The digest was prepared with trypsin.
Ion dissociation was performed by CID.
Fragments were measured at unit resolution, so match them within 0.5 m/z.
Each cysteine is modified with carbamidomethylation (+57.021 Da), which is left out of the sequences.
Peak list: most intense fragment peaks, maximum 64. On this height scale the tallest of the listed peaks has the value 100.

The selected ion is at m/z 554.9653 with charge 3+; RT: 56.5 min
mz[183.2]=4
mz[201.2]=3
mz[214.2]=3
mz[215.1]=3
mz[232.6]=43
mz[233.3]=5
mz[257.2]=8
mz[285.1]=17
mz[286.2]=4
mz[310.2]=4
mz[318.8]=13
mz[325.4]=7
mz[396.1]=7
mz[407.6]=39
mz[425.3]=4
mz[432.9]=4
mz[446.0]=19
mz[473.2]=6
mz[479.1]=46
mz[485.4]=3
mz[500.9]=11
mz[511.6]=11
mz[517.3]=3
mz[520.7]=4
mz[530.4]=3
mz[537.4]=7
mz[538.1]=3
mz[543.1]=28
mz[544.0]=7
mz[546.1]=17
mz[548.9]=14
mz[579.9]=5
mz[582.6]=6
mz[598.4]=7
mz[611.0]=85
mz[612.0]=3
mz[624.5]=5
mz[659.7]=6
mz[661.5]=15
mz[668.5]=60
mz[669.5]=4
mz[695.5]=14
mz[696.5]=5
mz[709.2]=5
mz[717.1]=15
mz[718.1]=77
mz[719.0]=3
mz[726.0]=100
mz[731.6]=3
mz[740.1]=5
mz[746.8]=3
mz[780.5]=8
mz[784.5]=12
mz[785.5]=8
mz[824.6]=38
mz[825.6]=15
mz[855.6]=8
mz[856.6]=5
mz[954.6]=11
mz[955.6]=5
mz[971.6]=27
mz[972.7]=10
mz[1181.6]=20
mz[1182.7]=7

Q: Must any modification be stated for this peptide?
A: Yes. On the peptide: a heavy SILAC label on K7, a heavy SILAC label on R13 and a heavy SILAC label on R14.

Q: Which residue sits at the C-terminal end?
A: Arginine, symbol R.

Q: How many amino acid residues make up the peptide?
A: Peptide length = 14 residues.

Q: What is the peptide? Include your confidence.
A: EVVDGYK[Label:13C(6)15N(2)]VEGDLR[Label:13C(6)15N(4)]R[Label:13C(6)15N(4)] (0.99)

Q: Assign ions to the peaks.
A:
mz,ion
201.2,a2+
232.6,y3++
310.2,b3-H2O+
318.8,y5++
407.6,y10+++
432.9,y7++
446.0,y11+++
479.1,y12+++
500.9,y8++
543.1,b10++
548.9,precursor-H2O+++
582.6,y9++
611.0,y10++
668.5,y11++
718.1,y12++
740.1,b13++
1181.6,b11-H2O+
1182.7,b11-H2O+ isotope

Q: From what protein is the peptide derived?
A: Small ribosomal subunit protein uS13 (rpsM, A6QJ68), residues 58 to 71.

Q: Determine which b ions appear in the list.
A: b10 and b13.